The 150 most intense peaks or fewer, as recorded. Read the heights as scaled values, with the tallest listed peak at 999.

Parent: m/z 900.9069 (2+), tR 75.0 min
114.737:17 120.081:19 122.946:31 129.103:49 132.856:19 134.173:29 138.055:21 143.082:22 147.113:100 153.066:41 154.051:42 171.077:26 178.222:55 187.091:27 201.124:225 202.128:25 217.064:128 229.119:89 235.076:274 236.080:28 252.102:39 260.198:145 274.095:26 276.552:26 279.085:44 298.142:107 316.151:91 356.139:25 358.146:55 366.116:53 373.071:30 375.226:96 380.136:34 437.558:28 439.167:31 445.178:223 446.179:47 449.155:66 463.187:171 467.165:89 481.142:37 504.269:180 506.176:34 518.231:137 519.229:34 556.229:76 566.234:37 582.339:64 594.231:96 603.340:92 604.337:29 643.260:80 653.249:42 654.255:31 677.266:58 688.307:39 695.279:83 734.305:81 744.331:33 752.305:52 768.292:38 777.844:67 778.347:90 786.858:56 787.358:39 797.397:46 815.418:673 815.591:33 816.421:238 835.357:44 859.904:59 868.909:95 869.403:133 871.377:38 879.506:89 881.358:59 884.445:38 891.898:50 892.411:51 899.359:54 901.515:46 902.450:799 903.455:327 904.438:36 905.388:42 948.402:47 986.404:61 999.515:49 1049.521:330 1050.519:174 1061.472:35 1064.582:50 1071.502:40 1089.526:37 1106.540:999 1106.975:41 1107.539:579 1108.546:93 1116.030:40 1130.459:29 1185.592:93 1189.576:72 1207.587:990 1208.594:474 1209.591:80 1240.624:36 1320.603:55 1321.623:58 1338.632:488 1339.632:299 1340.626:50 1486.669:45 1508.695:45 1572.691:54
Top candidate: DISM[Oxidation]MTGFSPDVEDLK
Reliability: 0.99
Lower-ranked matches: none close
Mods: oxidation on M4 | Chemical formula: C76H121N17O29S2 | Theoretical neutral mass: 1799.7958 Da | Precursor mass error: +1.9 ppm | Explained intensity: 72% | Cleavages seen: 12 of 15 | From protein: Complement C3 (C3, Q2UVX4) | Location: 1403-1418 | Precursor neutral mass: 1799.799 Da | Residues whose order the peaks leave open: D1-I2, F8-S9, P10-D11
Fragment matches:
120.081	immonium F
129.103	y1-H2O
147.113	y1
201.124	a2
202.128	a2 isotope
217.064	int(SM[Oxidation]-H2O)
229.119	b2
235.076	int(SM[Oxidation])
236.080	int(SM[Oxidation]) isotope
260.198	y2
279.085	int(M[Oxidation]M)
298.142	b3-H2O
316.151	b3
366.116	int(SM[Oxidation]M)
375.226	y3
380.136	int(M[Oxidation]MT)
445.178	b4-H2O
446.179	b4-H2O isotope
463.187	b4
467.165	int(SM[Oxidation]MT)
504.269	y4
556.229	int(PDVED)
566.234	a5
594.231	b5
603.340	y5
677.266	b6-H2O
695.279	b6
752.305	b7
777.844	y14-H2O^2+
778.347	y14-NH3^2+
786.858	y14^2+
787.358	y14^2+ isotope
797.397	y7-H2O
815.418	y7
816.421	y7 isotope
868.909	precursor-CH4SO^2+
869.403	precursor-CH4SO^2+ isotope
881.358	b8-H2O
884.445	y8-H2O
891.898	precursor-H2O^2+
986.404	b9
1049.521	y9
1050.519	y9 isotope
1089.526	y10-NH3
1106.540	y10
1107.539	y10 isotope
1108.546	y10 2nd isotope
1189.576	y11-H2O
1207.587	y11
1208.594	y11 isotope
1209.591	y11 2nd isotope
1338.632	y12
1339.632	y12 isotope
1340.626	y12 2nd isotope
1508.695	y14-CH4SO
1572.691	y14

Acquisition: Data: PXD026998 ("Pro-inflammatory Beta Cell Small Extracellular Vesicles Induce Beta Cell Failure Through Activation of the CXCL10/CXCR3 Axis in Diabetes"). The specimen is from Mus musculus. The sample: strain: MIN6; material: small extracellular vesicles from beta cells. Proteolysis was carried out with trypsin. Fragmentation was carried out by HCD, with Orbitrap Fusion Lumos as the instrument.